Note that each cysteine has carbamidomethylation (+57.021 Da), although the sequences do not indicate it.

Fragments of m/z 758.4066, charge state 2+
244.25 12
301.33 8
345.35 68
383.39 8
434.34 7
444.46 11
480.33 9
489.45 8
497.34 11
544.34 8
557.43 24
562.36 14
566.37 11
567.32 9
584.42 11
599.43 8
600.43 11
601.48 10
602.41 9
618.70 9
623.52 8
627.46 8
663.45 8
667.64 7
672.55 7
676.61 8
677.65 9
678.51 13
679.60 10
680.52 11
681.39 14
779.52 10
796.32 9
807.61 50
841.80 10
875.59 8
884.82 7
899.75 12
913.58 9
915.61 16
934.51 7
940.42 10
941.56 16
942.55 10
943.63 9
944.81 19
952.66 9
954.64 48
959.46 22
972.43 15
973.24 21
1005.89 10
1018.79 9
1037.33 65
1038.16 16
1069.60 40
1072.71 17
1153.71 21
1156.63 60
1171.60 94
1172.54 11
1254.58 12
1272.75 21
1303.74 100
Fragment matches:
ion	m/z
y2	244.25
y3	345.35
y4	444.46
y5	557.43
y7	807.61
y8	954.64
y9	1069.60
y10	1156.63
y11	1303.74
b5	562.36
b7	796.32
b8	959.46
b9	1072.71
b10	1171.60
b11	1272.75
b5-H2O	544.34
b8-H2O	941.56
b10-H2O	1153.71
a6	681.39
b8-H2O isotope	942.55
b10 isotope	1172.54
Peptide: VLFSDFSYLVTPK, very strong
Theoretical neutral mass: 1514.8021 Da
Mass error: -2.3 ppm
Intensity explained: 58%
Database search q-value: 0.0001
From protein: ABC transporter ATP-binding protein (B9G79_13625, A0A1Z3NAS3)
Protein's organism: Bdellovibrio bacteriovorus
Observed mass: 1514.799 Da

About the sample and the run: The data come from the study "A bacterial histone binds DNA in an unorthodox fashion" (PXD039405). Conditions of this sample: organism: Bdellovibrio bacteriovorus; material: cells; extract: sucrose gradient top fraction (soluble cytosolic proteins); method: LTQ Orbitrap Velos, CID, 120 min stepped gradient. Protease for the digest: trypsin. Fragmentation used: CID. Expect fragment mass errors of up to 0.5 m/z.